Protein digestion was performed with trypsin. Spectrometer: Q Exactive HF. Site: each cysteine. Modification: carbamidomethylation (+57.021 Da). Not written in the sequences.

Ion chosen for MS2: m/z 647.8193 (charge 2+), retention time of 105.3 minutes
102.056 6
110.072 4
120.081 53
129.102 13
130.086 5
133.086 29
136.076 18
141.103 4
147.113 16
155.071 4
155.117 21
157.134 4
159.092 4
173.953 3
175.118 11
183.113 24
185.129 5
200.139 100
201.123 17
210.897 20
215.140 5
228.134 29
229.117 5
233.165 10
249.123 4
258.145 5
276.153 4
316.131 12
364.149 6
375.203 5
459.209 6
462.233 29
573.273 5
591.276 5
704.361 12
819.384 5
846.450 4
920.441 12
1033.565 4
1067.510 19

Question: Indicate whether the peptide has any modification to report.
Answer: No modifications to list.

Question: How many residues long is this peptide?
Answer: Peptide length = 10 residues.

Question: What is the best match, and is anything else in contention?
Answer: NLFTDLEWEK
Match probability: 99%
Runners-up: none close

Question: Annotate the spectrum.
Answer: 102.056 immonium E; 120.081 immonium F; 129.102 y1-H2O; 130.086 y1-NH3; 147.113 y1; 159.092 immonium W; 200.139 a2; 201.123 internal-DL-CO; 228.134 b2; 229.117 internal-DL; 249.123 internal-FT; 258.145 y2-H2O; 276.153 y2; 316.131 internal-EW; 364.149 internal-FTD; 375.203 b3; 459.209 internal-TDLE; 462.233 y3; 573.273 b5-H2O; 591.276 b5; 704.361 b6; 819.384 y6; 920.441 y7; 1067.510 y8

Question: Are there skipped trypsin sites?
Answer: It has none.

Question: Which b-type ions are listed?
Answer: b2, b3, b5 and b6.

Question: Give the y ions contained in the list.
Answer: y1, y2, y3, y6, y7 and y8.

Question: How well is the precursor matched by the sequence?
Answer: The m/z calculates to 647.8193, so the error is -0.1 ppm.